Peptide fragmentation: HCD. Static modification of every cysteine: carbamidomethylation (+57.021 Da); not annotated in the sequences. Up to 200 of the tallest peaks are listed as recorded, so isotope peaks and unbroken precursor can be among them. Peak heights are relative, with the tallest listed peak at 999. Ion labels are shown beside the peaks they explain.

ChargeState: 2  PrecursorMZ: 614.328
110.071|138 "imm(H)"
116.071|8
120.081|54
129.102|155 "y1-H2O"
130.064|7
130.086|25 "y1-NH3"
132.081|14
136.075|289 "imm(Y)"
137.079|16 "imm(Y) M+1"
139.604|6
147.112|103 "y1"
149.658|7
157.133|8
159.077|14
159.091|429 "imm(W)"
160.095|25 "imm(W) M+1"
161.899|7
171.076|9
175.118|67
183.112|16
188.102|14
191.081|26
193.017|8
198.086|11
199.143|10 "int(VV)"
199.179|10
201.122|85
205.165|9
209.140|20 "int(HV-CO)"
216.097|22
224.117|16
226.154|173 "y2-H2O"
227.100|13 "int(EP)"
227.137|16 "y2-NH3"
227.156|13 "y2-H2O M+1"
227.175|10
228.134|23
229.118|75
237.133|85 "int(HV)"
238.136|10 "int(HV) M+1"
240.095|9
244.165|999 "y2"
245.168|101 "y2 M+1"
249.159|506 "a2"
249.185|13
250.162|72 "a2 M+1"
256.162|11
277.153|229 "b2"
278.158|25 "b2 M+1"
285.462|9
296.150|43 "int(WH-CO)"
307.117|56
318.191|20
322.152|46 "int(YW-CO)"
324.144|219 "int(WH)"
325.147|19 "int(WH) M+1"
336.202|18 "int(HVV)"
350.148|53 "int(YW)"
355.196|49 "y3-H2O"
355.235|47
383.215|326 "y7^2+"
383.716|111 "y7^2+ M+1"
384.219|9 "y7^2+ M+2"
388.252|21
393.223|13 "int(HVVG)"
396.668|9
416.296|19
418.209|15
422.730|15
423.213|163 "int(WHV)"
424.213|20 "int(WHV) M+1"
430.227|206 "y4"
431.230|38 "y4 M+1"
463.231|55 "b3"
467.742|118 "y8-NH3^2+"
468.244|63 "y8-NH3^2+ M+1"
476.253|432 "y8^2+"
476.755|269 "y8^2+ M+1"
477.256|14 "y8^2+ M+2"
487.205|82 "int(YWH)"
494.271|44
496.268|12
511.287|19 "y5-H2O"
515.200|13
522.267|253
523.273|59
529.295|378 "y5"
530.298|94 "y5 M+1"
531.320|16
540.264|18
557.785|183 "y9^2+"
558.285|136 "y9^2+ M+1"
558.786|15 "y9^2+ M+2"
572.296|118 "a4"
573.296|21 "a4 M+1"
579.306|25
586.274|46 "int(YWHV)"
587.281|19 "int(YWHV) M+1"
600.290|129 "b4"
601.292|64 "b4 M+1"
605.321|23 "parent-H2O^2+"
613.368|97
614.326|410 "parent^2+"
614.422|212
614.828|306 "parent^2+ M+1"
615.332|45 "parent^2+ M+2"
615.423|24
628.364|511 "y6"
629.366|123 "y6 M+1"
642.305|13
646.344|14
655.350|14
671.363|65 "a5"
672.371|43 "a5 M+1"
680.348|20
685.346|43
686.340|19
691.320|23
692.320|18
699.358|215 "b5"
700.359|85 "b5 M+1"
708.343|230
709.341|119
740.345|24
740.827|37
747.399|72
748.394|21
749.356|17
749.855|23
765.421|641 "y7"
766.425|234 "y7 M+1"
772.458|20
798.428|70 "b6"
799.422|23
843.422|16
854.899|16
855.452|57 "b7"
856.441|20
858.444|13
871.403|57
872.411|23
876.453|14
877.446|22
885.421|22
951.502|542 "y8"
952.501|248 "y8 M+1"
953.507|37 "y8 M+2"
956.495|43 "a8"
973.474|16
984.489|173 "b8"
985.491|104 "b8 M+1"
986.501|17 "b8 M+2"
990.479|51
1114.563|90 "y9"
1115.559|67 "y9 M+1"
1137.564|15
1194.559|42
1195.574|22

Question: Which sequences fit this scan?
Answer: IYWHVVGEPK, probability 0.99

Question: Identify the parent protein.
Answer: Lactosylceramide 4-alpha-galactosyltransferase (A4GALT, Q9NPC4), residues 38 to 47.